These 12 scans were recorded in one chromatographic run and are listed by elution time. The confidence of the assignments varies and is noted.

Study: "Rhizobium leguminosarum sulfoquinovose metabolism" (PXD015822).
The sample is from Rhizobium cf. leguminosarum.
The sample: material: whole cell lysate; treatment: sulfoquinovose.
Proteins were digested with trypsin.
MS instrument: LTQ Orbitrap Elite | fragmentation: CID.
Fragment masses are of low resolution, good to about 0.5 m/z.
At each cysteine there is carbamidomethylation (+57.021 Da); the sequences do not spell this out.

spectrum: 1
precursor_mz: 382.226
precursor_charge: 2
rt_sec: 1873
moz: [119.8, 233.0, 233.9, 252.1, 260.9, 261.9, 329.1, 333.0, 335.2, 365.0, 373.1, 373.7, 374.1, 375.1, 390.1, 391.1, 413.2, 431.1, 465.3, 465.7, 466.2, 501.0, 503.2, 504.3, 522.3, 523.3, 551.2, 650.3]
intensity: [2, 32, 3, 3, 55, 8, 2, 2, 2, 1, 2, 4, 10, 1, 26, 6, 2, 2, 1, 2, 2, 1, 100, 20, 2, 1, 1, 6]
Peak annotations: 233.0 = a2, 252.1 = y5++, 260.9 = b2, 333.0 = y3, 374.1 = b3, 375.1 = b3 M+1, 390.1 = y4, 391.1 = y4 M+1, 431.1 = b4, 503.2 = y5, 504.3 = y5 M+1, 650.3 = y6
Hits:
1) IFIGASR	secure, 99%
Theoretical neutral mass: 762.4388 Da
Bonds covered: 4 of 6

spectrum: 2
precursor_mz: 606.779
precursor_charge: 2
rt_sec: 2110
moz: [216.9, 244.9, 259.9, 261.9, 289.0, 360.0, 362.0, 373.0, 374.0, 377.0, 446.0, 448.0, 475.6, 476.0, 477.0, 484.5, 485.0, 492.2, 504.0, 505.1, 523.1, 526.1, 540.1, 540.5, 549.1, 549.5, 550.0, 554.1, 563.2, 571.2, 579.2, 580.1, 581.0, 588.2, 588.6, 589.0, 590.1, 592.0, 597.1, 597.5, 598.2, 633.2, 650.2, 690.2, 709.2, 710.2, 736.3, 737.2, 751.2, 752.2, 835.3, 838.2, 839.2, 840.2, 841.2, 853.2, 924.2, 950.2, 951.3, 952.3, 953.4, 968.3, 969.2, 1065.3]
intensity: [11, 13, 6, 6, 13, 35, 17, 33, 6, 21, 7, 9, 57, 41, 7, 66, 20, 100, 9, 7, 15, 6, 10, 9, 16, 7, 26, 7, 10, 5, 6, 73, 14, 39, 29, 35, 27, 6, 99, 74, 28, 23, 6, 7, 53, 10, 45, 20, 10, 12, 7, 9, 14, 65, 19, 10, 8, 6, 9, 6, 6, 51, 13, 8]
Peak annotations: 216.9 = a2, 244.9 = b2, 289.0 = y2, 360.0 = y3, 373.0 = b3, 374.0 = b3 M+1, 484.5 = y8++, 504.0 = b4, 523.1 = y4, 550.0 = y9++, 580.1 = y5, 581.0 = y5 M+1, 597.5 = p-H2O++, 633.2 = b5, 690.2 = b6, 709.2 = y6, 710.2 = y6 M+1, 835.3 = b7-H2O, 840.2 = y7, 841.2 = y7 M+1, 853.2 = b7, 924.2 = b8, 950.2 = y8-H2O, 951.3 = y8-NH3, 952.3 = y8-NH3 M+1, 968.3 = y8, 969.2 = y8 M+1
Hits:
1) LMQMEGYANR	secure, 99%
Theoretical neutral mass: 1211.5427 Da
Bonds covered: 8 of 9
Source protein: ABC transporter ATP-binding protein (HLI17_16230, A0A7Y2R5T7)

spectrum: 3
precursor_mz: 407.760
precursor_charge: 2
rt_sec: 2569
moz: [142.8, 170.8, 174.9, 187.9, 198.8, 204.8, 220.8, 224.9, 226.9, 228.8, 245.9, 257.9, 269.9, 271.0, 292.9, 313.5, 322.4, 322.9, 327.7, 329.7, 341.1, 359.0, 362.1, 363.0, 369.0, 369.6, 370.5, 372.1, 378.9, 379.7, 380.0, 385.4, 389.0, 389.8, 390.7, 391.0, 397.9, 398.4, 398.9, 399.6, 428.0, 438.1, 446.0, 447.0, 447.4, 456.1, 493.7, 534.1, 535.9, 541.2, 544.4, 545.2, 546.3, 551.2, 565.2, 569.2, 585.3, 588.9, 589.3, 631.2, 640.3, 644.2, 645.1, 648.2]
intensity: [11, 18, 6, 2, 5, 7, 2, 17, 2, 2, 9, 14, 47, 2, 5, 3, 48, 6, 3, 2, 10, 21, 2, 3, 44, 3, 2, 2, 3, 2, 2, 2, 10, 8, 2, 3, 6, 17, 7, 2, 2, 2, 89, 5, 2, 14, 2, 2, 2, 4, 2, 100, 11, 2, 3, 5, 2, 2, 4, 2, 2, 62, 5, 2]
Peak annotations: 142.8 = a2, 170.8 = b2, 174.9 = y1, 245.9 = y2, 269.9 = b3, 322.4 = y6++, 341.1 = a4 or y3-H2O, 359.0 = y3, 369.0 = b4, 398.4 = p-H2O++, 438.1 = b5-H2O, 446.0 = y4, 447.0 = y4 M+1, 456.1 = b5, 541.2 = a6, 545.2 = y5, 546.3 = y5 M+1, 551.2 = b6-H2O, 569.2 = b6, 640.3 = b7, 644.2 = y6, 645.1 = y6 M+1
Hits:
1) GLVVSIAR	secure, 99%
Theoretical neutral mass: 813.5072 Da
Bonds covered: 6 of 7

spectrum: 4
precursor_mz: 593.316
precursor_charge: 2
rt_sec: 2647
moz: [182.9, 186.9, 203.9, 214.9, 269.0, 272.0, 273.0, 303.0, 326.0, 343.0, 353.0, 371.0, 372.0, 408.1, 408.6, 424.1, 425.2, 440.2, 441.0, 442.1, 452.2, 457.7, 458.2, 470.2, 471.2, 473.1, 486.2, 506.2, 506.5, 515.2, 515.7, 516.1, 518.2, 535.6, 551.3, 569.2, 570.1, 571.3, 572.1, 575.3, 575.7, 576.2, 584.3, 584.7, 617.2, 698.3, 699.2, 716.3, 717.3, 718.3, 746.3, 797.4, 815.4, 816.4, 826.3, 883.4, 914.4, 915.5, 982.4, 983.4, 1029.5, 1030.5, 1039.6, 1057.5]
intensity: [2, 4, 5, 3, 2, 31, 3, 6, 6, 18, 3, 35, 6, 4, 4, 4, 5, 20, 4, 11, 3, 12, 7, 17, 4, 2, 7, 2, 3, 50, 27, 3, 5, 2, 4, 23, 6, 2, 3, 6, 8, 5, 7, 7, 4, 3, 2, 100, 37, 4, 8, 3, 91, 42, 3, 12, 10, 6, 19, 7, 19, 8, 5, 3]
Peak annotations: 203.9 = y2, 272.0 = b3, 303.0 = y3, 343.0 = a4, 353.0 = b4-H2O, 371.0 = b4, 372.0 = b4 M+1, 440.2 = y4, 441.0 = y4 M+1, 442.1 = b8++ or a5, 452.2 = b5-H2O, 457.7 = y8++, 470.2 = b5, 471.2 = b5 M+1, 515.2 = y9++, 551.3 = y5-H2O, 569.2 = y5, 570.1 = y5 M+1, 584.3 = p-H2O++, 617.2 = b6, 698.3 = y6-H2O, 716.3 = y6, 717.3 = y6 M+1, 746.3 = b7, 797.4 = y7-H2O, 815.4 = y7, 816.4 = y7 M+1, 883.4 = b8, 914.4 = y8, 915.5 = y8 M+1, 982.4 = b9, 983.4 = b9 M+1, 1029.5 = y9, 1030.5 = y9 M+1, 1039.6 = b10
Hits:
1) GVDVVFEHVGK	secure, 99%
Theoretical neutral mass: 1184.6190 Da
Bonds covered: 9 of 10

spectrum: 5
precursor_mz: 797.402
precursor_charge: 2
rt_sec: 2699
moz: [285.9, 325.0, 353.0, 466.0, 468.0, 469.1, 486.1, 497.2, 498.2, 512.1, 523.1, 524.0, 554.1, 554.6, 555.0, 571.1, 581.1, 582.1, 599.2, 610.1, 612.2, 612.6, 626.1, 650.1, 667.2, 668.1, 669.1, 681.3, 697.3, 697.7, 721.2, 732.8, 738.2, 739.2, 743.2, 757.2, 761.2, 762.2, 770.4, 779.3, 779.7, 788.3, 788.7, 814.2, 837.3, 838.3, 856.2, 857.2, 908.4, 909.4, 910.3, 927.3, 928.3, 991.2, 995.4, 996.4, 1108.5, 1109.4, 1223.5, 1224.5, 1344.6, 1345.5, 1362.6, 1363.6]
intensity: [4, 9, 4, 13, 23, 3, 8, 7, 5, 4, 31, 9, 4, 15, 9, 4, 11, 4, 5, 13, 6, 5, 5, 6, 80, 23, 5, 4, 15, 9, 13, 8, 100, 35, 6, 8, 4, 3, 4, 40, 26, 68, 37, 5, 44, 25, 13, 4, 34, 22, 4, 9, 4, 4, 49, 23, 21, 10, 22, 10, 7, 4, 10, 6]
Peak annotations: 353.0 = b4-H2O, 466.0 = y4, 468.0 = b5-H2O, 486.1 = b5, 523.1 = y5, 524.0 = y5 M+1, 554.6 = y12++, 571.1 = a6, 581.1 = b6-H2O, 582.1 = b6-H2O M+1, 599.2 = b6, 610.1 = y6, 612.2 = y13++, 650.1 = y7-NH3, 667.2 = y7, 697.3 = y15++, 721.2 = y8-NH3, 732.8 = y16++, 738.2 = y8, 739.2 = y8 M+1, 757.2 = b8, 788.3 = p-H2O++, 837.3 = y9, 856.2 = b9, 857.2 = b9 M+1, 908.4 = y10, 927.3 = b10, 928.3 = b10 M+1, 995.4 = y11, 996.4 = y11 M+1, 1108.5 = y12, 1109.4 = y12 M+1, 1223.5 = y13, 1224.5 = y13 M+1, 1344.6 = b15-H2O, 1345.5 = b15-H2O M+1, 1362.6 = b15, 1363.6 = b15 M+1
Hits:
1) EAGIDLSAVAGSGPHGR	secure, 99%
Theoretical neutral mass: 1592.7907 Da
Bonds covered: 13 of 16

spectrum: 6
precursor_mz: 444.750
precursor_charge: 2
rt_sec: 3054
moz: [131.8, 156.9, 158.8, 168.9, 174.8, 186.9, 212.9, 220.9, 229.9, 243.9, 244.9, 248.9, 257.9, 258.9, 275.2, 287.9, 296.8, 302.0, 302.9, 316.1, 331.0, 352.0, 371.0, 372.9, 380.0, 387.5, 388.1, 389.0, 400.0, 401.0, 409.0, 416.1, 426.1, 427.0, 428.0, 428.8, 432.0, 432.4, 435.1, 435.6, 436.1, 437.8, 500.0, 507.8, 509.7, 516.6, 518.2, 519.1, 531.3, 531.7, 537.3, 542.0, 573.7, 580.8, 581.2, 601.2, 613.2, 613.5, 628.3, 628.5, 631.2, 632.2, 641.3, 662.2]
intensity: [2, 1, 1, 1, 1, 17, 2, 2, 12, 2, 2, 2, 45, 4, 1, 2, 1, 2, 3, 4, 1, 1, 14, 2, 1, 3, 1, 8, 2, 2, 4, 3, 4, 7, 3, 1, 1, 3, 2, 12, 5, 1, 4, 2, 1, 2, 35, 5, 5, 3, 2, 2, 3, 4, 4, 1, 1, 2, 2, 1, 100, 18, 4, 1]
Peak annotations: 229.9 = a2, 257.9 = b2, 287.9 = y2, 316.1 = y5++, 371.0 = b3, 389.0 = y3, 409.0 = y6++, 435.6 = p-H2O++, 500.0 = b4, 518.2 = y4, 519.1 = y4 M+1, 631.2 = y5, 632.2 = y5 M+1
Hits:
1) AWIETLR	secure, 99%
Theoretical neutral mass: 887.4865 Da
Bonds covered: 5 of 6
Source protein: Alpha/beta hydrolase (HLI17_31335, A0A7Y2RB29)

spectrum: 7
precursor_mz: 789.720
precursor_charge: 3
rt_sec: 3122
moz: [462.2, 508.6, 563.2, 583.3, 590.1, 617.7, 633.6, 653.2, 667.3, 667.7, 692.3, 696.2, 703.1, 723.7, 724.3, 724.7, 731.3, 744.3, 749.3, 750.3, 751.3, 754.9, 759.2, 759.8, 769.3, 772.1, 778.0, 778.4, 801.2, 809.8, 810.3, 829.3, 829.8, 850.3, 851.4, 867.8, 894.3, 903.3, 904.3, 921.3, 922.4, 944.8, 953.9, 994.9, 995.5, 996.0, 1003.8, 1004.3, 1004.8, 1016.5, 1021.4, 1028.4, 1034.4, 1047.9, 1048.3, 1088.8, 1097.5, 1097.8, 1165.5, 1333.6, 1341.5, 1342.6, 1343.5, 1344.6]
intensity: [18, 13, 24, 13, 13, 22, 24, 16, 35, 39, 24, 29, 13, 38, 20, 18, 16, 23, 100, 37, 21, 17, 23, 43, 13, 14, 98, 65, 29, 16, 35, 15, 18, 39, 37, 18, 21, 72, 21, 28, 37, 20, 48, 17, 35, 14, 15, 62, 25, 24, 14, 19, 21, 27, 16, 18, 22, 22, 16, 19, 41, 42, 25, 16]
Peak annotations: 462.2 = y4, 563.2 = y5, 617.7 = b10++, 667.7 = b11++, 692.3 = y6, 723.7 = b12++, 731.3 = y7-H2O, 744.3 = b6, 749.3 = y7, 750.3 = y7 M+1, 759.8 = b13++, 810.3 = b14++, 850.3 = y8, 921.3 = y9, 953.9 = b17++, 994.9 = b18-H2O++, 1004.3 = b18++, 1034.4 = y10, 1047.9 = b19++, 1333.6 = b11
Hits:
1) MLQQDKPDDYVLATGETTSVR	secure, 99%
Theoretical neutral mass: 2366.1424 Da
Bonds covered: 11 of 20

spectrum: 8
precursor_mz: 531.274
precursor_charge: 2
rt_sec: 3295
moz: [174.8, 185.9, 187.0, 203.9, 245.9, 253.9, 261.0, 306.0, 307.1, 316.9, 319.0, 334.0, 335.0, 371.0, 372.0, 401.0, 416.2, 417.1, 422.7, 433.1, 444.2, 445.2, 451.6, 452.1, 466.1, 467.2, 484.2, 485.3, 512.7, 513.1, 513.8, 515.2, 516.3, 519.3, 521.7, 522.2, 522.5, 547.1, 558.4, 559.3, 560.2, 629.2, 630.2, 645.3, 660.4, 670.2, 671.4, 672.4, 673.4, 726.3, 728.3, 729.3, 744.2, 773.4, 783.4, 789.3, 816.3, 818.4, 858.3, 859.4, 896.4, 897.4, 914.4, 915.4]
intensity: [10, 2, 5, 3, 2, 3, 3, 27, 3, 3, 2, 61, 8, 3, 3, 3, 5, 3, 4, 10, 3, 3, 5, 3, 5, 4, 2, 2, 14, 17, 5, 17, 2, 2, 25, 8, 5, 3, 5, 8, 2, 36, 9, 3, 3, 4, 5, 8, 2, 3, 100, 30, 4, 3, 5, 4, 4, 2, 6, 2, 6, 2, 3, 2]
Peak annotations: 187.0 = y2-NH3, 306.0 = a2, 319.0 = y3, 334.0 = b2, 433.1 = b3, 515.2 = y5, 516.3 = y5 M+1, 547.1 = b4, 629.2 = y6, 630.2 = y6 M+1, 726.3 = b6-NH3, 728.3 = y7, 729.3 = y7 M+1, 858.3 = b7, 859.4 = b7 M+1, 896.4 = y8-H2O, 914.4 = y8, 915.4 = b8
Hits:
1) FWVNPVDGK	secure, 99%
Theoretical neutral mass: 1060.5342 Da
Bonds covered: 7 of 8

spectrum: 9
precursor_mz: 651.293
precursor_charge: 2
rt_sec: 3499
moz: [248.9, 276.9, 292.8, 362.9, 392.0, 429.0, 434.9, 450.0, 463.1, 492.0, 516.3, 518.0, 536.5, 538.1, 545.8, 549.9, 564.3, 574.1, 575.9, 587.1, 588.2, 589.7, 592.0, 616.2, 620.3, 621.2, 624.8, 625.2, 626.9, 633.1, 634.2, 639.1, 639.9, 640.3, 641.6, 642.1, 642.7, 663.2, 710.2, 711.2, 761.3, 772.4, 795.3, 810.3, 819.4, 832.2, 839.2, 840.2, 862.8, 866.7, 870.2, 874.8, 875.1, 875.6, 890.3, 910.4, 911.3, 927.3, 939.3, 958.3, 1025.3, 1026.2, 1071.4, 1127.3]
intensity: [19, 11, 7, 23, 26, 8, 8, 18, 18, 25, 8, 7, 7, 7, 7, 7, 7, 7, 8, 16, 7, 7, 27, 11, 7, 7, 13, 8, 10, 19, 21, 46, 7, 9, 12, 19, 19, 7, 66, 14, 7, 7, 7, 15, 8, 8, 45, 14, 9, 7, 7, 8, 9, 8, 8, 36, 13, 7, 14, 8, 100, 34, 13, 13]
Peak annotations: 248.9 = a2, 276.9 = b2, 362.9 = y3, 392.0 = b3, 463.1 = b4, 492.0 = y4, 574.1 = b5-H2O, 592.0 = b5, 639.1 = y5, 642.1 = p-H2O++, 663.2 = b6, 710.2 = y6, 711.2 = y6 M+1, 810.3 = b7, 839.2 = y7, 840.2 = y7 M+1, 910.4 = y8, 911.3 = y8 M+1, 939.3 = b8, 1025.3 = y9, 1026.2 = y9 M+1, 1127.3 = b10
Hits:
1) LYDAEAFEGMR	secure, 99%
Theoretical neutral mass: 1300.5758 Da
Bonds covered: 8 of 10

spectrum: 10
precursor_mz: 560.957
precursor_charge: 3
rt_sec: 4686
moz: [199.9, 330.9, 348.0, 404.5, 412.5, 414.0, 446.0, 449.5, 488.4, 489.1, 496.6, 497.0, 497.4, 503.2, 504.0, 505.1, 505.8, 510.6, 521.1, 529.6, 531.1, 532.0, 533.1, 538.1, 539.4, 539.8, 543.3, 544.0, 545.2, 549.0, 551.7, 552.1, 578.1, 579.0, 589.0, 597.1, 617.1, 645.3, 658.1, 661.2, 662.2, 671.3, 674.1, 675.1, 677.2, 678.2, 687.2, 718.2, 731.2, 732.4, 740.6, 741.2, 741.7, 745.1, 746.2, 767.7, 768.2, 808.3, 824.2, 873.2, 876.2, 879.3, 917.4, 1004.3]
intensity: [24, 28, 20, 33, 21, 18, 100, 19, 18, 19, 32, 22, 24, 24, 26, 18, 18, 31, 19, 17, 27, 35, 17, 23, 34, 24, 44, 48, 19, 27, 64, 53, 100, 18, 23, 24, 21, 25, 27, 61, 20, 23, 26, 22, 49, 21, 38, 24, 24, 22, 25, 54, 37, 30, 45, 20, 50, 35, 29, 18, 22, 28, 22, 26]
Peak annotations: 199.9 = b2 or b4++, 412.5 = y7++, 503.2 = y4-H2O or b9++, 505.8 = y8++, 521.1 = y4, 543.3 = b10-H2O++, 552.1 = b10++, 578.1 = y5, 579.0 = y5 M+1, 671.3 = b7, 677.2 = y6, 678.2 = y6 M+1, 741.2 = y13++, 768.2 = b14++, 824.2 = y7, 1004.3 = b9
Hits:
1) AKPTMAAWFVGQVM[Oxidation]K	favoured, 75%
2) AKPTM[Oxidation]AAWFVGQVMK	outside chance, 15%
The fragments leave the site open.

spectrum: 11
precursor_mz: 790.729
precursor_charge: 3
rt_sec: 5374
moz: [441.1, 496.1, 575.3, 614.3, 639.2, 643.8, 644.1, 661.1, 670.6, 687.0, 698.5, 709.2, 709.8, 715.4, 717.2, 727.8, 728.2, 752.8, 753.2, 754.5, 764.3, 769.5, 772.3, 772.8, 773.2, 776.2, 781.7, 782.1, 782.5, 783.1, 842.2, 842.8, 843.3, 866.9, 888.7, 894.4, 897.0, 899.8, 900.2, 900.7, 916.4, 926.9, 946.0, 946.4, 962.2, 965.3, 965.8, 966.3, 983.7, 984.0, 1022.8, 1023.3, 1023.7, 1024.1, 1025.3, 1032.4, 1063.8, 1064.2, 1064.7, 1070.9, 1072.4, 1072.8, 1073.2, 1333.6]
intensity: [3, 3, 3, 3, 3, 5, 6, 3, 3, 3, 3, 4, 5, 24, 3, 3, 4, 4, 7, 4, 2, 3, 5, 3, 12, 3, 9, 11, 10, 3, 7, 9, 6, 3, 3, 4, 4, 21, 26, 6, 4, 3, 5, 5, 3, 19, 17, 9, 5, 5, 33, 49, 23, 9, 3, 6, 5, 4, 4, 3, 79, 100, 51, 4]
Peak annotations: 773.2 = a7, 842.8 = y15++, 900.2 = y16++, 916.4 = b8, 965.3 = y17++, 1023.3 = y18++, 1072.8 = y19++
Hits:
1) IIVDMDNDQAVLTAFVHEPSR	probable, 90%
Theoretical neutral mass: 2369.1685 Da
Bonds covered: 6 of 20

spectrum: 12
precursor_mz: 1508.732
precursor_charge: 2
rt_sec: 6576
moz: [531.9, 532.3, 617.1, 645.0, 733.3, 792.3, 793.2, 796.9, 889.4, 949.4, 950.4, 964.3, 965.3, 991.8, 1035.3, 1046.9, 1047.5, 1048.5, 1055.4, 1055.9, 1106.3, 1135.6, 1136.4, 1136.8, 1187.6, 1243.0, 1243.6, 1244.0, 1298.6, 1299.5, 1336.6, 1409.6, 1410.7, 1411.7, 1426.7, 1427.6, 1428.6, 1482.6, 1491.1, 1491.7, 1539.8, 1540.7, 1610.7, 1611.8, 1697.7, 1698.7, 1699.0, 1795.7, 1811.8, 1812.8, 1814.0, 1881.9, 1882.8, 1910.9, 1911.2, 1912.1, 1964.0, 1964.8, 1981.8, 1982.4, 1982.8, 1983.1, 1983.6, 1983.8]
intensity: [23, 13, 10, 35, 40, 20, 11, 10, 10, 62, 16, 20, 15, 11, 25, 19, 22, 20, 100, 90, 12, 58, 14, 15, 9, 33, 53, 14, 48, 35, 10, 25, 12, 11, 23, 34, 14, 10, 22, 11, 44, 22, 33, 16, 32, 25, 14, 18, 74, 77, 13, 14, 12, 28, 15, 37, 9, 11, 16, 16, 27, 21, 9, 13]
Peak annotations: 531.9 = b5, 617.1 = a6, 645.0 = b6, 733.3 = y6, 792.3 = b7, 793.2 = b7 M+1, 796.9 = y14-H2O++, 889.4 = b8-H2O, 949.4 = y8, 950.4 = y8 M+1, 964.3 = b9, 965.3 = b9 M+1, 991.8 = y18++, 1035.3 = b10, 1055.4 = y20++, 1106.3 = b11, 1135.6 = y10, 1187.6 = b12-H2O, 1243.6 = y23++, 1298.6 = y11, 1299.5 = y11 M+1, 1409.6 = y12-NH3, 1410.7 = y12-NH3 M+1, 1426.7 = y12, 1539.8 = y13, 1540.7 = y13 M+1, 1610.7 = y14, 1611.8 = y14 M+1, 1697.7 = y15, 1698.7 = y15 M+1, 1811.8 = y16, 1812.8 = y16 M+1, 1881.9 = b18, 1882.8 = b18 M+1, 1910.9 = y17, 1964.0 = y18-H2O, 1964.8 = y18-H2O M+1, 1981.8 = y18
Hits:
1) [Gln->pyro-Glu]-QAYADIFDGAAVNSALQYSVSEGYKPLR	secure, 99%
Theoretical neutral mass: 3015.4614 Da
Bonds covered: 16 of 27